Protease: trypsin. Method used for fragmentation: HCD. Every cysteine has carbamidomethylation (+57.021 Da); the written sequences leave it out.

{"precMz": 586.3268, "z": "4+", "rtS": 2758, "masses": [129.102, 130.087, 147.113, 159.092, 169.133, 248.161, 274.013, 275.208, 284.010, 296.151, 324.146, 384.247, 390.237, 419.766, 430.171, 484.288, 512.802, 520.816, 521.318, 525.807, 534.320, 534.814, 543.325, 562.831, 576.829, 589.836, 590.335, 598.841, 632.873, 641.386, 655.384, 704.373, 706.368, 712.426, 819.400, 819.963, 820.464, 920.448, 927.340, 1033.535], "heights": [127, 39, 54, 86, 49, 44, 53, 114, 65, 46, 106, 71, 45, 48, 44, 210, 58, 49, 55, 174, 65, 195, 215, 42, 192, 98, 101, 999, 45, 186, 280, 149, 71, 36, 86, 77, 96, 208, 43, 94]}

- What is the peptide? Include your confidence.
  RLRVLEAETQILTDWQDKK (99%)

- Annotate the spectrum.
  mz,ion
129.10,y1-H2O
130.09,y1-NH3
147.11,y1
159.09,Imm-W
275.21,y2
384.25,b6++
390.24,y3
419.77,b7++
430.17,internal DWQ
484.29,b8++
525.81,b9-H2O++
534.81,b9++
589.84,b10-H2O++
590.34,b10-H2O++ isotope
598.84,b10++
655.38,b11++
704.37,y5
819.40,y6
819.96,b14++
820.46,b14++ isotope
920.45,y7
1033.54,y8

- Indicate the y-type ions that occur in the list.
  y1, y2, y3, y5, y6, y7 and y8.

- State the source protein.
  Transcriptional adapter 3 (TADA3, O75528), residues 60 to 78.

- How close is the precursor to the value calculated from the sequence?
  The error is +1.2 ppm, given a calculated m/z of 586.3261.

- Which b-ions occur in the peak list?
  b6, b7, b8, b9, b10, b11 and b14.